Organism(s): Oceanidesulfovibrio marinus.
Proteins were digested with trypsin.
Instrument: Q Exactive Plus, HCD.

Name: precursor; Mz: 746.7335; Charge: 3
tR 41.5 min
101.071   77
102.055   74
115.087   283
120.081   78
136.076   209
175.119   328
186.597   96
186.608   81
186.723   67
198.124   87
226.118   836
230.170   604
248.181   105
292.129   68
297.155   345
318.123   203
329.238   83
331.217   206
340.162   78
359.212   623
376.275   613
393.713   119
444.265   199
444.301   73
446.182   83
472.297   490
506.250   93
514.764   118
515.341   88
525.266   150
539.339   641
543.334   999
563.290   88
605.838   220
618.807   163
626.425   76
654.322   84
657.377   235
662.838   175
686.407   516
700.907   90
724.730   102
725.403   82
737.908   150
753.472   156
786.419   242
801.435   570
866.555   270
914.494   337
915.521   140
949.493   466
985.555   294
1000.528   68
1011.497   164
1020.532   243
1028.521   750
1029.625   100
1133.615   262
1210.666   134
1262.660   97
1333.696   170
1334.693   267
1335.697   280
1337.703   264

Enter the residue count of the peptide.
Residues: 15.

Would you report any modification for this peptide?
Yes, it bears a TMT 6/10/11-plex tag on the N-terminus and a TMT 6/10/11-plex tag on K15.

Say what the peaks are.
ion	m/z
imm Q	101.07
imm E	102.06
imm F	120.08
imm Y	136.08
internal PQ-CO	198.12
internal PQ	226.12
cleaved tag	230.17
internal PQA	297.16
b1	329.24
internal QNP	340.16
y1	376.28
b2	444.27
a3	515.34
internal PQALD	525.27
y2	539.34
b3	543.33
y8++	605.84
b4	657.38
y3	686.41
b5	786.42
y4	801.44
y6	985.56
a7	1000.53
b7-NH3	1011.50
b7	1028.52
y8	1210.67

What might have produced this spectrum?
(+229.16)-VDVNEQNPQALDFYK(+229.16)
ID confidence: high
Probably mixed in: (+229.16)-ELAPLLYQC(+57.02)R/2 at m/z 746.41, with y1 175.12, b2 472.30, b5 753.47, b6 866.56, y7 949.49, y8 1020.53, b7 1029.63, y9 1133.62